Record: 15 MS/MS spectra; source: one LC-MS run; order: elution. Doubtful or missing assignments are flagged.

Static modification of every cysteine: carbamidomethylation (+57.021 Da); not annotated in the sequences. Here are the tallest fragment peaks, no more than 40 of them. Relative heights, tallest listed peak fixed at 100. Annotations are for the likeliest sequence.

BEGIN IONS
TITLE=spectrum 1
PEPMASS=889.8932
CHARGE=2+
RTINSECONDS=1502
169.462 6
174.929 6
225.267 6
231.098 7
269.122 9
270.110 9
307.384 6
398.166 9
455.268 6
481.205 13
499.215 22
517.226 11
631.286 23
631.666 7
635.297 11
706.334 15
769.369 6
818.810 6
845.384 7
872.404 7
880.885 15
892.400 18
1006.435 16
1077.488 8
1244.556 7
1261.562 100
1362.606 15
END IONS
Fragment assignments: [(635.297, "y7"), (706.334, "y8 +A"), (892.400, "y10 +GE"), (1006.435, "y11 +N"), (1077.488, "y12 +A"), (1261.562, "y14 +PS"), (631.286, "y14²⁺"), (1362.606, "y15 +T"), (517.226, "b6"), (269.122, "b4-H2O"), (398.166, "b5-H2O"), (499.215, "b6-H2O"), (880.885, "parent-NH3²⁺"), (231.098, "int. TE")]
Peptide: AGGTETPSANGEAGGGESTK picked at isotope +1, 90%
Matched intensity: 75%
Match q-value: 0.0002
Measured neutral mass: 1777.772 Da (M+1 peak)
Residues the ladder does not order: A1-E5, P7-S8, G11-E12, G14-K20

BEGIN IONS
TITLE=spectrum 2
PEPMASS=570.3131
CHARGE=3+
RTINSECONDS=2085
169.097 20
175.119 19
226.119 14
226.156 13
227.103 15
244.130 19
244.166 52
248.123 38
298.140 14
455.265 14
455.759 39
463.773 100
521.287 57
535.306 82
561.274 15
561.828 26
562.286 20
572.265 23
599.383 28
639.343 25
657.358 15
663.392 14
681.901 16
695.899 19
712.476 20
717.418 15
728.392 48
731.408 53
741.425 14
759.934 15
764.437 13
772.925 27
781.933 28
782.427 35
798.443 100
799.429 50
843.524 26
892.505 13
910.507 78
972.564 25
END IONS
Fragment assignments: [(248.123, "y2 +TQ"), (910.507, "y8"), (455.759, "y8²⁺"), (226.156, "b2 +KP"), (657.358, "b7"), (728.392, "b8 +A"), (799.429, "b9 +A"), (639.343, "b13²⁺"), (695.899, "b14²⁺ +I"), (731.408, "b15²⁺ +A"), (781.933, "b16²⁺ +T"), (892.505, "y8-H2O"), (772.925, "b16-H2O²⁺"), (663.392, "int. PQRPIA")]
Peptide: KPLSSGSAAPQRPIATQ, 99%
Mass error: -5.4 ppm
Matched intensity: 37%
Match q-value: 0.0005
Measured neutral mass: 1707.917 Da
Residues the ladder does not order: K1-P2, L3-S7, P10-P13

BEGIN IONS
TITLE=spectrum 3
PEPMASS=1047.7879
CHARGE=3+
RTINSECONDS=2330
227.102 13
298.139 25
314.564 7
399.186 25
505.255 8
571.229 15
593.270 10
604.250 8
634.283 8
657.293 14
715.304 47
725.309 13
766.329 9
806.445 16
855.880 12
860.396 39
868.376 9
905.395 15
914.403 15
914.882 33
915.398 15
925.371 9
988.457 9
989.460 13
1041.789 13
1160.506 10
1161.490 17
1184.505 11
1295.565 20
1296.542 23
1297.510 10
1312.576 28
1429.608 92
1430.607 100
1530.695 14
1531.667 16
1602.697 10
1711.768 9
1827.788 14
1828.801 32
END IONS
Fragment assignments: [(505.255, "y4"), (860.396, "y7 +PEE"), (988.457, "y8 +Q"), (1160.506, "y10 +GD"), (1429.608, "y13 +PGD"), (715.304, "y13²⁺"), (1827.788, "y17"), (914.403, "y17²⁺"), (1184.505, "b12"), (1312.576, "b13 +Q"), (855.880, "b17²⁺"), (905.395, "y17-H2O²⁺"), (571.229, "b5-NH3"), (868.376, "b8-NH3"), (227.102, "int. PE"), (298.139, "int. PAE"), (399.186, "int. PEAT"), (989.460, "y8 13C"), (1430.607, "y13 13C"), (1828.801, "y17 13C")]
Peptide: QESKDPAEGNGAQPEATPGDGDQPEETQEK picked at isotope +2, 60%
Measured neutral mass: 3140.342 Da (M+2 peak)

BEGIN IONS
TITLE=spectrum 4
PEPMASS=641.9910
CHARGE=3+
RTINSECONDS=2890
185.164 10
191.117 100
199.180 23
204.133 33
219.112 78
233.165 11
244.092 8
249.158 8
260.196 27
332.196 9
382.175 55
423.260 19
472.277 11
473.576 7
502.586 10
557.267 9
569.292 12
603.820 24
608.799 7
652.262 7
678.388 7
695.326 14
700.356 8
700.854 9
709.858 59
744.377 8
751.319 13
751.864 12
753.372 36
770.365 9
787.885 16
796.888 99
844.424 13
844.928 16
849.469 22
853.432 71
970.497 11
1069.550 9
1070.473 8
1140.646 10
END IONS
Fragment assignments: [(204.133, "y2 +GK"), (700.356, "y7"), (970.497, "y9 +NR"), (603.820, "y11²⁺ +HV"), (709.858, "y13²⁺ +PD"), (753.372, "y14²⁺ +S"), (796.888, "y15²⁺ +S"), (853.432, "y16²⁺ +L"), (569.292, "y16³⁺"), (219.112, "b2 +AF"), (332.196, "b3 +L"), (700.854, "y13-H2O²⁺"), (787.885, "y15-H2O²⁺"), (844.424, "y16-H2O²⁺"), (191.117, "a2"), (844.928, "y16-H2O²⁺ 13C")]
Peptide: AFLSSPDHVNRPINGN(+0.98)GK, 70%; AFLSSPDHVNRPIN(+0.98)GNGK, 15%
Positional isomers that this scan does not fully resolve.
Measured neutral mass: 1922.951 Da

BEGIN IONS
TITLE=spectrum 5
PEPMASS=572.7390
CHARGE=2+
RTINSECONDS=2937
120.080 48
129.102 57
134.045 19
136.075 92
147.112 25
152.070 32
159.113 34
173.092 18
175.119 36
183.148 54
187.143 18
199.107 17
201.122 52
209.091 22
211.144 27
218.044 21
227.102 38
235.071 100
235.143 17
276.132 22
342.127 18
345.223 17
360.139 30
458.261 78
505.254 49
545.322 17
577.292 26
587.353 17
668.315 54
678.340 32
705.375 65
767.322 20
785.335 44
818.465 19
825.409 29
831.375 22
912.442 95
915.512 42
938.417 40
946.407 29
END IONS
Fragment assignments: [(134.045, "y1 +D"), (360.139, "y3 +PE"), (785.335, "b6"), (342.127, "y3-H2O"), (767.322, "b6-H2O"), (187.143, "a2")]
Peptide: LTWHSCPED, 35%
Measured neutral mass: 1143.463 Da

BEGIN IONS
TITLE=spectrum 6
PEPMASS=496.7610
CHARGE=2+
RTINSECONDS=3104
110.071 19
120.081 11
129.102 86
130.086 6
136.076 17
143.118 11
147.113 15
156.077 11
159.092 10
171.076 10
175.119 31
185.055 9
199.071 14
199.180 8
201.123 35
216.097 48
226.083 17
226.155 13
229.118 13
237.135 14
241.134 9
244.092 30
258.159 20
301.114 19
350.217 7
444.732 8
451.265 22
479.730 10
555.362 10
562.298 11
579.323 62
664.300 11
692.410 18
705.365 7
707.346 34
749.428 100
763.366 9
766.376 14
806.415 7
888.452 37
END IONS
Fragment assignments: [(175.119, "y1 +R"), (451.265, "y3 +YL"), (579.323, "y4 +Q"), (692.410, "y5 +I"), (749.428, "y6 +G"), (244.092, "b2 +NE"), (301.114, "b3 +G"), (562.298, "y4-NH3"), (226.083, "b2-H2O"), (216.097, "a2"), (136.076, "imm Y")]
Peptide: NEGIQYLR, 99%
Mass error: -1.3 ppm
Matched intensity: 45%
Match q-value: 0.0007
Measured neutral mass: 991.507 Da
Residues the ladder does not order: N1-E2, Y6-L7

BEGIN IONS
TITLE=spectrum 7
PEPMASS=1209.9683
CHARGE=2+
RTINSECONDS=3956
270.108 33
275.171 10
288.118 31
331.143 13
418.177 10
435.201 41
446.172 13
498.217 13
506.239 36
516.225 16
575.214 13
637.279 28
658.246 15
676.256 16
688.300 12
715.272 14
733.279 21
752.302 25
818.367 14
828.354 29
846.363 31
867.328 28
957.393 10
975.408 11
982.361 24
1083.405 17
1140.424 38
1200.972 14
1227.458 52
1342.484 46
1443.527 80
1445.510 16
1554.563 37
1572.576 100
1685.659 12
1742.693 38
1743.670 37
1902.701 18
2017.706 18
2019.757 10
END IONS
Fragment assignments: [(275.171, "y2 +QK"), (435.201, "y3 +C"), (506.239, "y4 +A"), (637.279, "y5 +M"), (752.302, "y6 +D"), (867.328, "y7 +D"), (982.361, "y8 +D"), (1083.405, "y9 +T"), (1140.424, "y10 +G"), (1227.458, "y11 +S"), (1342.484, "y12 +D"), (1443.527, "y13 +T"), (1572.576, "y14 +E"), (1685.659, "y15 +I"), (1742.693, "y16 +G"), (1902.701, "y17 +C"), (2017.706, "y18 +D"), (288.118, "b3 +GTE"), (516.225, "b5 +LD"), (676.256, "b6 +C"), (733.279, "b7 +G"), (846.363, "b8 +I"), (975.408, "b9 +E"), (418.177, "y3-NH3"), (1554.563, "y14-H2O"), (270.108, "b3-H2O"), (498.217, "b5-H2O"), (658.246, "b6-H2O"), (715.272, "b7-H2O"), (828.354, "b8-H2O"), (957.393, "b9-H2O"), (818.367, "a8"), (1200.972, "parent-NH3²⁺"), (331.143, "int. CGI"), (446.172, "int. LDCG")]
Peptide: GTELDCGIETDSGTDDDMACQK picked at isotope +1, 99%
Matched intensity: 92%
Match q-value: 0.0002
Measured neutral mass: 2417.922 Da (M+1 peak)
Residues the ladder does not order: G1-E3, Q21-K22

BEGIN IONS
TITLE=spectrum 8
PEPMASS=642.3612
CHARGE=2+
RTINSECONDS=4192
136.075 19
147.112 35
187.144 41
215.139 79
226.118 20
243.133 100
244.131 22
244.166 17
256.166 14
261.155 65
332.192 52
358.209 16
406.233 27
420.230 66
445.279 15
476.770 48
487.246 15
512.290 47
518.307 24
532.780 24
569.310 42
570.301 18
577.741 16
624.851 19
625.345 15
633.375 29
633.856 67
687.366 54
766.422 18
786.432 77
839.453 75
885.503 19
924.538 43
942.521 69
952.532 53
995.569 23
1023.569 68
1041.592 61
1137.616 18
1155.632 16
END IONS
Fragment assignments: [(147.112, "y1 +K"), (261.155, "y2 +N"), (332.192, "y3 +A"), (445.279, "y4 +L"), (766.422, "y7 +PSH"), (215.139, "b2 +TL"), (518.307, "b4 +FR"), (839.453, "b7 +PSH"), (420.230, "b7²⁺"), (952.532, "b8 +L"), (476.770, "b8²⁺"), (1023.569, "b9 +A"), (512.290, "b9²⁺"), (1137.616, "b10 +N"), (569.310, "b10²⁺"), (244.131, "y2-NH3"), (187.144, "a2"), (924.538, "a8"), (633.856, "parent-NH3²⁺")]
Peptide: TLFRPSHLANK, 99%
Mass error: -5.3 ppm
Matched intensity: 57%
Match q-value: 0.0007
Measured neutral mass: 1282.708 Da
Residues the ladder does not order: T1-L2, F3-R4, P5-H7

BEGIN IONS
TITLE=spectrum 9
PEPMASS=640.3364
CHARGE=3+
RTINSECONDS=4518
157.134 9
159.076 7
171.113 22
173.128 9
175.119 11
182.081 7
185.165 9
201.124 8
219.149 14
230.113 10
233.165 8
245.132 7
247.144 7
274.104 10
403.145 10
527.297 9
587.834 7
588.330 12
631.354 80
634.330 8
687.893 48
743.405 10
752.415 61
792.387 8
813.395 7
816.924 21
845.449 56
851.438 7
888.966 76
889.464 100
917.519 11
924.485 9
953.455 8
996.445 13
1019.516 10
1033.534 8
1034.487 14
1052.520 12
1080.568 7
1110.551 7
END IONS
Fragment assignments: [(175.119, "y1 +R"), (917.519, "y8"), (587.834, "y10²⁺ +TR"), (631.354, "y11²⁺ +S"), (687.893, "y12²⁺ +I"), (752.415, "y13²⁺ +E"), (845.449, "y15²⁺ +GE"), (888.966, "y16²⁺ +S"), (924.485, "y17²⁺ +A"), (230.113, "b3 +AAS"), (743.405, "y13-H2O²⁺"), (634.330, "parent-H2O³⁺"), (159.076, "int. AS"), (173.128, "int. IS-CO"), (201.124, "int. IS"), (274.104, "int. SGE"), (403.145, "int. SGEE"), (889.464, "y16²⁺ 13C")]
Peptide: AASGEEISTRPFQLVTGR, 99%
Mass error: -1.8 ppm
Matched intensity: 70%
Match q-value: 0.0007
Measured neutral mass: 1917.987 Da
Residues the ladder does not order: G4-E5, T9-R10, P11-G17

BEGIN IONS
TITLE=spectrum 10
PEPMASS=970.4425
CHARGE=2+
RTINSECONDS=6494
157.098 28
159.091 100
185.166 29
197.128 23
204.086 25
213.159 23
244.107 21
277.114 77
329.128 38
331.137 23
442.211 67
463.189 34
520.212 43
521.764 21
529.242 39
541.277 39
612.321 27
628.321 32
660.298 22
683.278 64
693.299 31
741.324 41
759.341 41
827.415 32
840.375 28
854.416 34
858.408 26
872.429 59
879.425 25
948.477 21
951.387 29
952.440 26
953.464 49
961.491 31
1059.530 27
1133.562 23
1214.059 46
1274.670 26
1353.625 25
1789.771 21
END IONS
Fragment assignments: [(277.114, "y3 +SGN"), (463.189, "y4 +W"), (520.212, "y5 +G"), (683.278, "y6 +Y"), (759.341, "b7"), (872.429, "b8 +L"), (951.387, "y9-H2O"), (197.128, "b2-H2O"), (741.324, "b7-H2O"), (854.416, "b8-H2O"), (953.464, "b9-H2O"), (185.166, "int. LV-CO"), (213.159, "int. LV"), (244.107, "int. GW"), (329.128, "int. PCA"), (331.137, "int. GWS"), (442.211, "int. PCAL"), (541.277, "int. PCALV"), (612.321, "int. PCALVA"), (159.091, "imm W")]
Peptide: LTESPCALVASQYGWSGN, 90%
Mass error: -4.0 ppm
Matched intensity: 61%
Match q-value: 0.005
Measured neutral mass: 1938.870 Da
Residues the ladder does not order: L1-A7, V9-Q12, S16-N18

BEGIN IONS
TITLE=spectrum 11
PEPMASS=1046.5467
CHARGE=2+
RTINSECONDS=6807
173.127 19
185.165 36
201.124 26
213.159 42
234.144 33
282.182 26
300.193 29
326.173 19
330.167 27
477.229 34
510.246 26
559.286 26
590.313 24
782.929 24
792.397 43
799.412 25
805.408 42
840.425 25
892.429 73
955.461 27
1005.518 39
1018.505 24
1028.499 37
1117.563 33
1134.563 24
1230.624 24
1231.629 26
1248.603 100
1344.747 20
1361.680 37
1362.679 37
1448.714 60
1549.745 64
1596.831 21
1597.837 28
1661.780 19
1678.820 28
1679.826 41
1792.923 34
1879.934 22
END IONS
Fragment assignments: [(234.144, "y2 +SK"), (477.229, "y4 +NE"), (590.313, "y5 +L"), (805.408, "y7 +SQ"), (892.429, "y8 +S"), (1005.518, "y9 +L"), (1134.563, "y10 +E"), (1248.603, "y11 +N"), (1361.680, "y12 +I"), (1448.714, "y13 +S"), (1549.745, "y14 +T"), (1678.820, "y15 +E"), (213.159, "b2 +VL"), (300.193, "b3 +S"), (1661.780, "y15-NH3"), (282.182, "b3-H2O"), (1596.831, "b15-H2O"), (1597.837, "b15-NH3"), (185.165, "a2"), (173.127, "int. LS-CO"), (201.124, "int. LS"), (330.167, "int. SLE"), (1362.679, "y12 13C"), (1679.826, "y15 13C")]
Peptide: VLSLETSINELSSQLNESK picked at isotope +1, 99%
Matched intensity: 68%
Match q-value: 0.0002
Measured neutral mass: 2091.079 Da (M+1 peak)
Residues the ladder does not order: V1-L2, S13-Q14, N16-E17, S18-K19

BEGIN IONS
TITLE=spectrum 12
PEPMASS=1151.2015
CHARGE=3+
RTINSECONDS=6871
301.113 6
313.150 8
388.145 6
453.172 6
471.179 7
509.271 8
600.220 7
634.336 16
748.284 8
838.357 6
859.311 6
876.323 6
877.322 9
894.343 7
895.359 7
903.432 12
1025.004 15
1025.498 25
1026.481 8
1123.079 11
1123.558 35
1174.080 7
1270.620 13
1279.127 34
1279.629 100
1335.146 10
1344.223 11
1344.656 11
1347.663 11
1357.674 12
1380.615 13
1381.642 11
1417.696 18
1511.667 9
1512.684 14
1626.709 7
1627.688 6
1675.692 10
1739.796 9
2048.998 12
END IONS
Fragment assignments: [(634.336, "y6"), (903.432, "y9 +PGD"), (1381.642, "y13"), (1512.684, "y14 +M"), (1627.688, "y15 +D"), (1025.498, "y19²⁺"), (1123.558, "y21²⁺ +PV"), (1174.080, "y22²⁺ +T"), (1279.629, "y24²⁺ +PN"), (1417.696, "y26²⁺ +FE"), (301.113, "b3 +DAN"), (388.145, "b4 +S"), (894.343, "b8"), (1270.620, "y24-H2O²⁺"), (1335.146, "y25-H2O²⁺"), (471.179, "b5-H2O"), (600.220, "b6-H2O"), (748.284, "b7-NH3"), (876.323, "b8-H2O"), (877.322, "b8-NH3"), (313.150, "int. PNT"), (509.271, "int. PNTPV")]
Peptide: DANSTEFEPNTPVPLVIDMPEHN(+0.98)PGDLGGTMR, 20%; DANSTEFEPN(+0.98)TPVPLVIDMPEHNPGDLGGTMR, 15%; DANSTEFEPNTPVPLVIDMPEHNPGDLGGTMR picked at isotope +1, 10%
Measured neutral mass: 3450.583 Da

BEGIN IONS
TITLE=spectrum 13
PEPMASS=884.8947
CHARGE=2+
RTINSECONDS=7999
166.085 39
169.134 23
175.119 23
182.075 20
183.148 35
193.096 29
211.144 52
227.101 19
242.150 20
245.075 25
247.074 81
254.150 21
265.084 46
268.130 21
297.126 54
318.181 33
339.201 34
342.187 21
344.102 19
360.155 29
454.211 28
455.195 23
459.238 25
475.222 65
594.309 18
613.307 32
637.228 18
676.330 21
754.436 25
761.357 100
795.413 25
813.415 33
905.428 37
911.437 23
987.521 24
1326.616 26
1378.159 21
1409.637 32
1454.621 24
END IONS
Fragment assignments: [(166.085, "y1 +F"), (297.126, "y2 +M"), (455.195, "y4 +TG"), (1409.637, "y14"), (247.074, "b2 +MD"), (360.155, "b3 +L"), (613.307, "b6 +PGV"), (813.415, "b8 +SI"), (795.413, "b8-H2O"), (1454.621, "b15-H2O"), (254.150, "int. PGV")]
Peptide: MDLPGVSIADEGETGMF, 90%
Mass error: +3.0 ppm
Matched intensity: 32%
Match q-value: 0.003
Measured neutral mass: 1767.775 Da
Residues the ladder does not order: M1-D2, P4-V6, S7-I8, A9-E13, T14-G15

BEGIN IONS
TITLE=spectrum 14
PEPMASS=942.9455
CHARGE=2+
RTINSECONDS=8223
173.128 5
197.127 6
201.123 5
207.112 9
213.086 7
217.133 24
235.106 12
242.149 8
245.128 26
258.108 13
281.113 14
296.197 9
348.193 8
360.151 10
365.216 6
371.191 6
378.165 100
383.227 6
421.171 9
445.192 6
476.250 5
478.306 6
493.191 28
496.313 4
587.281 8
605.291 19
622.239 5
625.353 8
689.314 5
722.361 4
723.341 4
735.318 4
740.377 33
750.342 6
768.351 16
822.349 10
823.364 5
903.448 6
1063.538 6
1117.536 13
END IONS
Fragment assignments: [(281.113, "y2 +FD"), (378.165, "y3 +P"), (493.191, "y4 +D"), (622.239, "y5 +E"), (735.318, "y6 +I"), (822.349, "y7 +S"), (1117.536, "y10 +PVV"), (235.106, "b2 +SF"), (348.193, "b3 +I"), (476.250, "b4 +Q"), (605.291, "b5 +E"), (768.351, "b6 +Y"), (1063.538, "b9 +PVV"), (360.151, "y3-H2O"), (587.281, "b5-H2O"), (750.342, "b6-H2O"), (207.112, "a2"), (173.128, "int. SI-CO"), (197.127, "int. PV"), (201.123, "int. SI"), (213.086, "int. DP"), (217.133, "int. PF-CO"), (242.149, "int. IQ"), (245.128, "int. PF"), (258.108, "int. QE"), (296.197, "int. PVV"), (371.191, "int. IQE"), (383.227, "int. PVVS"), (421.171, "int. QEY"), (445.192, "int. SIED"), (496.313, "int. PVVSI"), (625.353, "int. PVVSIE")]
Peptide: SFIQEYPVVSIEDPFD, 99%
Mass error: -3.4 ppm
Matched intensity: 86%
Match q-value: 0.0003
Measured neutral mass: 1883.876 Da
Residues the ladder does not order: S1-F2, P7-V9, F15-D16

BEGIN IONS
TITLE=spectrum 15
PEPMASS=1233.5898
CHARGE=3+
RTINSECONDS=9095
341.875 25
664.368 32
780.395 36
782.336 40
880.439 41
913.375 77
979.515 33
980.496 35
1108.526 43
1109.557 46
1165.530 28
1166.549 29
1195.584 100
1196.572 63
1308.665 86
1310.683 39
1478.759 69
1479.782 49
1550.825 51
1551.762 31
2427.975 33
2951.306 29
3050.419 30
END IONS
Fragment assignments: [(664.368, "y6"), (880.439, "y8 +TD"), (979.515, "y9 +V"), (1195.584, "y11 +SE"), (1308.665, "y12 +L"), (1478.759, "y14 +GL"), (782.336, "b6"), (913.375, "b7 +M")]
Peptide: TFQEEFMPVETFSEFLDAAGLLSEVTDAEGFLK picked at isotope +1, 90%
Matched intensity: 46%
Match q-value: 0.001
Measured neutral mass: 3697.748 Da (M+1 peak)
Residues the ladder does not order: T1-F6, P8-A19, G20-L21, S23-E24, T26-D27, A28-K33

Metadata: Source organism: Cricetulus griseus. For digestion, trypsin was used. Spectra were recorded on Orbitrap Eclipse using HCD fragmentation.